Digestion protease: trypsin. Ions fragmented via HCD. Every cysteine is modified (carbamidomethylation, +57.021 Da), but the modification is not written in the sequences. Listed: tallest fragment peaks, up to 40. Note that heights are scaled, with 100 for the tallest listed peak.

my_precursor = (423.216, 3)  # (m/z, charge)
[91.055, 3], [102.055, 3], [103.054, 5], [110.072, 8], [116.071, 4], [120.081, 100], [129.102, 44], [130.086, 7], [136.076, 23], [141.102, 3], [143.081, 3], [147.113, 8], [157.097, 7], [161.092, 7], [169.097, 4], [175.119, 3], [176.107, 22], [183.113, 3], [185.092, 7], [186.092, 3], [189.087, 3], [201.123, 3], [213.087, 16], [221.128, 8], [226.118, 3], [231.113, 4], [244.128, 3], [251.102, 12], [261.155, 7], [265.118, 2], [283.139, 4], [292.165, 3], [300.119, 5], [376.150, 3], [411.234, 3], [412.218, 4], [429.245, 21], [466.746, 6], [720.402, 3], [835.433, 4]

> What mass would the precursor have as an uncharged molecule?
The calculation (m/z − 1.00728) × 3 returns 1266.626 Da.

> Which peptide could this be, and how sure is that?
FTSPDYKPANK
Conf.: confident

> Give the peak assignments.
imm F: 120.081
y(1)-18: 129.102
y(1)-17: 130.086
imm Y: 136.076
int(PA-28): 141.102
y(1): 147.113
int(SP-28): 157.097
int(TS-28): 161.092
int(PA): 169.097
int(SP): 185.092
int(TS): 189.087
int(PD): 213.087
a(2): 221.128
b(2)-18: 231.113
y(2)-17: 244.128
y(2): 261.155
int(PAN): 283.139
int(YK): 292.165
int(SPD): 300.119
int(PDY): 376.150
y(4)-18: 411.234
y(4)-17: 412.218
y(4): 429.245
y(8)^2: 466.746
y(6): 720.402
y(7): 835.433

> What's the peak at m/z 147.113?
The ion y(1) gives the peak at m/z 147.113; it corresponds to the last residue (K), charge 1+.

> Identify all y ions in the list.
y1, y2, y4, y6, y7 and y8.

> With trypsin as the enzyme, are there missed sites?
No missed cleavages.

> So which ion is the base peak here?
The ion imm F accounts for m/z 120.081: the immonium ion of phenylalanine.